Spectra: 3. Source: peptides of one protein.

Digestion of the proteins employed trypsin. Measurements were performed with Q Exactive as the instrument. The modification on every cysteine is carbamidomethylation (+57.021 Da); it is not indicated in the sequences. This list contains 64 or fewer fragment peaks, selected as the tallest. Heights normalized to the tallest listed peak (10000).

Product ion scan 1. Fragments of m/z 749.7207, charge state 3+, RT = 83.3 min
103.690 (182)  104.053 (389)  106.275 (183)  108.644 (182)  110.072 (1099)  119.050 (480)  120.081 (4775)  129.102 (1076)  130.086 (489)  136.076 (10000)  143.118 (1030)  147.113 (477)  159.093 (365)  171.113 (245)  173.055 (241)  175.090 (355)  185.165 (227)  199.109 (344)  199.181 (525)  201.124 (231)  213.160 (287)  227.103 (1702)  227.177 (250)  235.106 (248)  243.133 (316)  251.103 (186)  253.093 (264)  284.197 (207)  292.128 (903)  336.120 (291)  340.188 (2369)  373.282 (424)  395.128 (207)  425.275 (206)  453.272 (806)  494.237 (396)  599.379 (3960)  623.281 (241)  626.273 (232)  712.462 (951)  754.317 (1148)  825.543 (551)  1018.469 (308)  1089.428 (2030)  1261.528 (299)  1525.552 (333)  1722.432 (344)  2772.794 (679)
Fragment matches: 147.113 = y1, 373.282 = y3, 599.379 = y5, 712.462 = y6, 825.543 = y7, 171.113 = b2, 494.237 = b5, 623.281 = b6, 754.317 = b7, 1089.428 = b10, 129.102 = y1-H2O, 130.086 = y1-NH3, 143.118 = a2, 173.055 = internal-GD, 185.165 = internal-VL-CO, 199.109 = internal-PE-CO, 199.181 = internal-LI-CO, 213.160 = internal-VL, 227.103 = internal-PE, 227.177 = internal-LI, 235.106 = internal-YA, 243.133 = internal-EL, 253.093 = internal-HD, 284.197 = internal-AVL, 336.120 = internal-YGD, 340.188 = internal-IPE, 453.272 = internal-LIPE, 104.053 = imm(M), 110.072 = imm(H), 136.076 = imm(Y)
Suggested sequence: GLAHDEMYGDYAVLIPELLK
Reliability: very high, 99%
Not ruled out: none close

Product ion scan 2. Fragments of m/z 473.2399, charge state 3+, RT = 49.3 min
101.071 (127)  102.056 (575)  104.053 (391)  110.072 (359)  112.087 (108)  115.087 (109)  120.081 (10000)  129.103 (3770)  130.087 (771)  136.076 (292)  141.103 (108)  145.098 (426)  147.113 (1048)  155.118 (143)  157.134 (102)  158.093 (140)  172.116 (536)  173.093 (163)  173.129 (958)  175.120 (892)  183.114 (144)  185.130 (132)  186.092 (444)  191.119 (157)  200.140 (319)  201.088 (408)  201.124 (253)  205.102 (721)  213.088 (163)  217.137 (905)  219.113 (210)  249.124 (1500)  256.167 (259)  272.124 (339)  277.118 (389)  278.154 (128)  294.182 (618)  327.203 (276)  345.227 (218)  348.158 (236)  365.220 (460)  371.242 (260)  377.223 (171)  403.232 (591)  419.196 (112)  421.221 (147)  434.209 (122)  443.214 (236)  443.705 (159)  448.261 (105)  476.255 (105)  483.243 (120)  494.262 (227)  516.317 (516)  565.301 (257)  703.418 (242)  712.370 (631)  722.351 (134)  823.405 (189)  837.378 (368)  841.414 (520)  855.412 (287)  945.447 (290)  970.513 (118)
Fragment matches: 147.113 = y1, 294.182 = y2, 365.220 = y3, 183.114 = y3 2+, 494.262 = y4, 565.301 = y5, 712.370 = y6, 841.414 = y7, 277.118 = b2, 129.103 = y1-H2O, 130.087 = y1-NH3, 476.255 = y4-H2O, 823.405 = y7-H2O, 249.124 = a2, 145.098 = internal-TA-CO, 173.093 = internal-TA, 191.119 = internal-FA-CO, 200.140 = internal-AK, 201.088 = internal-AE, 219.113 = internal-FA, 272.124 = internal-AEA, 348.158 = internal-EFA, 419.196 = internal-FAEA, 102.056 = imm(E), 120.081 = imm(F)
Suggested sequence: FETAKEFAEAFK
Reliability: very high, 99%
Not ruled out: none close

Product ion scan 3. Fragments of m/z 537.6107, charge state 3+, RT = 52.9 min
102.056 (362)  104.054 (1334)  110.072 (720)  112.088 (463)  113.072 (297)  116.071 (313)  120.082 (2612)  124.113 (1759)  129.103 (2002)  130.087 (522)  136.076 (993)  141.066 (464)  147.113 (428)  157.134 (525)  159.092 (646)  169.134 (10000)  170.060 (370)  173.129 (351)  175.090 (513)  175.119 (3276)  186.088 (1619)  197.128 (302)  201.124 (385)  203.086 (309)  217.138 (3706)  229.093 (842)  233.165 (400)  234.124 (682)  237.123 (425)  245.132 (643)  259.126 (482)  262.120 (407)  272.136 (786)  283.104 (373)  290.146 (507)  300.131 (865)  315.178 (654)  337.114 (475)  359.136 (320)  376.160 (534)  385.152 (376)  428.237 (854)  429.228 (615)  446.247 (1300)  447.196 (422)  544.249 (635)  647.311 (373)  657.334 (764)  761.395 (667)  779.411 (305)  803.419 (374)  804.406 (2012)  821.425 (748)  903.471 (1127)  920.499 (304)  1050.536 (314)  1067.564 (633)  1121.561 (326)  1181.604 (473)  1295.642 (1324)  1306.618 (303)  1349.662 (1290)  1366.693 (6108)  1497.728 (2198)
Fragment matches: 175.119 = y1, 290.146 = y2, 446.247 = y3, 821.425 = y6, 920.499 = y7, 1067.564 = y8, 1181.604 = y9, 1295.642 = y10, 1366.693 = y11, 1497.728 = y12, 245.132 = b2, 544.249 = b5, 1050.536 = b9, 272.136 = y2-H2O, 428.237 = y3-H2O, 429.228 = y3-NH3, 657.334 = y5-NH3, 803.419 = y6-H2O, 804.406 = y6-NH3, 903.471 = y7-NH3, 1349.662 = y11-NH3, 217.138 = a2, 175.090 = internal-MA-CO, 186.088 = internal-AN, 203.086 = internal-MA, 229.093 = internal-NN, 234.124 = internal-NF-CO, 262.120 = internal-NF, 300.131 = internal-ANN, 376.160 = internal-NNF, 447.196 = internal-ANNF, 104.054 = imm(M), 112.088 = imm(R-NH3), 120.082 = imm(F)
Suggested sequence: LMANNFVFLDRDR
Reliability: very high, 99%
Not ruled out: none close

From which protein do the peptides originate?
Alcohol dehydrogenase iron-type/glycerol dehydrogenase GldA domain-containing protein (HMPREF9195_01866, A0AA87NKV4, Treponema medium).

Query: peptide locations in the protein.
FETAKEFAEAFK (13-24), GLAHDEMYGDYAVLIPELLK (149-168), LMANNFVFLDRDR (349-361).

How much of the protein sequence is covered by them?
45 of 370 residues; coverage 12%.